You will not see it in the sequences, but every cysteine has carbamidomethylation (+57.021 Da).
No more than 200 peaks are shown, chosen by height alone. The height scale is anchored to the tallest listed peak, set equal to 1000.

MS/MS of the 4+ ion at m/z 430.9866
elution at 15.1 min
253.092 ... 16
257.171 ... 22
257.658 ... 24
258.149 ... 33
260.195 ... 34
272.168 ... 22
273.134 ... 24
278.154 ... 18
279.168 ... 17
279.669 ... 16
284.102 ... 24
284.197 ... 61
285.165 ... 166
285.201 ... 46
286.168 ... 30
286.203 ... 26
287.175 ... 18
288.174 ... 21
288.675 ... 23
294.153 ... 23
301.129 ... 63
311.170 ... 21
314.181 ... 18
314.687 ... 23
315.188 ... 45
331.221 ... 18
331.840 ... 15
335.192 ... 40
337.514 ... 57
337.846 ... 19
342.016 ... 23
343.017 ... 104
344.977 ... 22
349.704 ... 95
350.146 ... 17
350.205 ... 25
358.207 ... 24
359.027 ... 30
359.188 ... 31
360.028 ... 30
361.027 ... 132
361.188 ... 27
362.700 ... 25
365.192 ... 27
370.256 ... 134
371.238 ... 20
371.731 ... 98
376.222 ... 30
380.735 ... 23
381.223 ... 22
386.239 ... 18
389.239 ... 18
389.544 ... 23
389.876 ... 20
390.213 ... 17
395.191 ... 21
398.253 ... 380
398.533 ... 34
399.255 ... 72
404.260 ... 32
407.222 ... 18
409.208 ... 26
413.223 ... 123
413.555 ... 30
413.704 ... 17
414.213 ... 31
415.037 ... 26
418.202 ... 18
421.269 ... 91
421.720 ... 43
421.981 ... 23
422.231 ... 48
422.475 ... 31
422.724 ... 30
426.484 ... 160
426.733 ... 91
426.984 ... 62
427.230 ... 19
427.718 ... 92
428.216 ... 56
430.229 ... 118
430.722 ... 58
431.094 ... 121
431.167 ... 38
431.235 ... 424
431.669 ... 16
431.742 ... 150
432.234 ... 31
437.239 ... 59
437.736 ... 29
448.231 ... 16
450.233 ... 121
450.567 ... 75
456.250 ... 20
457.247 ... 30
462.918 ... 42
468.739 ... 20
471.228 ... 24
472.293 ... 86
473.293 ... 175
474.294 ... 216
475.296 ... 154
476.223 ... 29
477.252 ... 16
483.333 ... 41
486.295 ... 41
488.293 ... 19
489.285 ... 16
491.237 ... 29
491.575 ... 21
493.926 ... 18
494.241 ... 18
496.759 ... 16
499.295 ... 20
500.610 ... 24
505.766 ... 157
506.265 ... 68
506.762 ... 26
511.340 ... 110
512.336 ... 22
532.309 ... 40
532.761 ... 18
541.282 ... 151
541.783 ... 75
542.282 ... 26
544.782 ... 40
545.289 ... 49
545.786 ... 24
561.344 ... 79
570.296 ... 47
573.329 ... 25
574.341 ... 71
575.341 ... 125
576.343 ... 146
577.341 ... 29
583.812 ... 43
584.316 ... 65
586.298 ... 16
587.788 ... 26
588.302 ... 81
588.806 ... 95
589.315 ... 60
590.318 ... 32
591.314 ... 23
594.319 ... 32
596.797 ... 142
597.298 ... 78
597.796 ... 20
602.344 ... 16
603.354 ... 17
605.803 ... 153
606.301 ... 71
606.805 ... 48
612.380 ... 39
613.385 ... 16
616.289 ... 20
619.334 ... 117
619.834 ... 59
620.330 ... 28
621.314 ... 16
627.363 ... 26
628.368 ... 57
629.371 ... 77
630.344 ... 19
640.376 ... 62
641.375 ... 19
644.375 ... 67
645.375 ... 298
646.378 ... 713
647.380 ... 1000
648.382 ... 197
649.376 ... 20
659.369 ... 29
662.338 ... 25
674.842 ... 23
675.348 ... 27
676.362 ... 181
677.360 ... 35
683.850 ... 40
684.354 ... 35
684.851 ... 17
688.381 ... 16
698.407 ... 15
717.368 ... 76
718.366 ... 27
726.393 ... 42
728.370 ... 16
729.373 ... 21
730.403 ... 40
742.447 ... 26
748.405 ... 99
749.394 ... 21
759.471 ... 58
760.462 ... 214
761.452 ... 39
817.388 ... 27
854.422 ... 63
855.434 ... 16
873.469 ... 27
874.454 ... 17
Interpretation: QLLEAGVHFGHQTKR (probable)
Molecular formula: C76H121N25O21 | Precursor mass error: +0.2 ppm | Share of listed intensity explained: 13% | Cleavages seen: 9 of 14 | Protein match: Small ribosomal subunit protein uS2 (rpsB, Q1D1H9) | Location: 11-25 | Precursor neutral mass: 1719.917 Da
Peak identities: 257.658 y4-H2O(2+) | 258.149 y4-NH3(2+) | 285.201 y2-H2O | 335.192 y5(2+) | 337.514 y8(3+) | 337.846 y8(3+) 13C | 389.544 y10(3+) | 389.876 y10(3+) 13C | 390.213 y10(3+) 13C2 | 404.260 y3 | 413.223 y11(3+) | 413.555 y11(3+) 13C | 426.484 precursor-H2O(4+) | 426.733 precursor-NH3(4+) | 426.984 precursor-NH3(4+) 13C | 437.239 y7(2+) | 437.736 y7(2+) 13C | 493.926 y13(3+) | 496.759 y8-H2O(2+) | 505.766 y8(2+) | 506.265 y8(2+) 13C | 506.762 y8(2+) 13C2 | 583.812 y10(2+) | 586.298 b11-H2O(2+) | 594.319 b6-H2O | 619.334 y11(2+) | 619.834 y11(2+) 13C | 620.330 y11(2+) 13C2 | 674.842 y12-H2O(2+) | 675.348 y12-NH3(2+) | 683.850 y12(2+) | 684.354 y12(2+) 13C | 684.851 y12(2+) 13C2 | 726.393 y6 | 873.469 y7

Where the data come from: Sample species: Myxococcus xanthus DK 1622. Sample conditions: strain: DK1622 background; material: cells. The peptides come from proteins digested with trypsin. Spectra from Orbitrap Exploris 480, fragmentation method HCD.